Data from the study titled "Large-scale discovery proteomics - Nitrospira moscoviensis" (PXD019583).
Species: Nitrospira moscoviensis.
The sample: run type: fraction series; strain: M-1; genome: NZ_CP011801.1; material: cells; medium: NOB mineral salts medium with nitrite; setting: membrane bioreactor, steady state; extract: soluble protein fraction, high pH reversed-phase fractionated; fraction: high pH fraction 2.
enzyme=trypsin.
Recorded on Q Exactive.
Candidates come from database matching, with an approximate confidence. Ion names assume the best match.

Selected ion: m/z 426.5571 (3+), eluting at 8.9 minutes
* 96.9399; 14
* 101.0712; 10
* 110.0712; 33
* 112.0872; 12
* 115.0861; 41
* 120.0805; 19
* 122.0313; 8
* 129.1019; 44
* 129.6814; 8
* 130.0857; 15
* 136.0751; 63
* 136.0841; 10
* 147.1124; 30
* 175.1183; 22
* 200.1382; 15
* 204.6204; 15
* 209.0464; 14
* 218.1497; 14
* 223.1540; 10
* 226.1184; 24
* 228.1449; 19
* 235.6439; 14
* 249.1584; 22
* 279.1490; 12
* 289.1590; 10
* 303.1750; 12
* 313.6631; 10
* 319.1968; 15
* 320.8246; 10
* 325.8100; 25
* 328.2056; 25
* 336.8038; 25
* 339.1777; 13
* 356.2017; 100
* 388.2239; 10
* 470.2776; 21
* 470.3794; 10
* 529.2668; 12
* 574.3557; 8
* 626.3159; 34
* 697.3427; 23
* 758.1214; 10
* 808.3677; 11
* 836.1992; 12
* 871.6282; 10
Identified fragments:
mz,ion
101.0712,immonium Q
112.0872,immonium R-NH3
129.1019,y1-H2O
130.0857,y1-NH3
136.0751,immonium Y
147.1124,y1
200.1382,y2-H2O
218.1497,y2
226.1184,QP internal
228.1449,b2
313.6631,y6^2
319.1968,y3
328.2056,a3
339.1777,b3-NH3
356.2017,b3
626.3159,y6
697.3427,y7
808.3677,y8-NH3
Assignment: RAQPQAGSYTAK
Confidence in the match: 0.99
Also possible: n/a
Explained intensity: 53%; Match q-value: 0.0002; Order taken from the database: R1-A2, P4-Q5, G7-Y9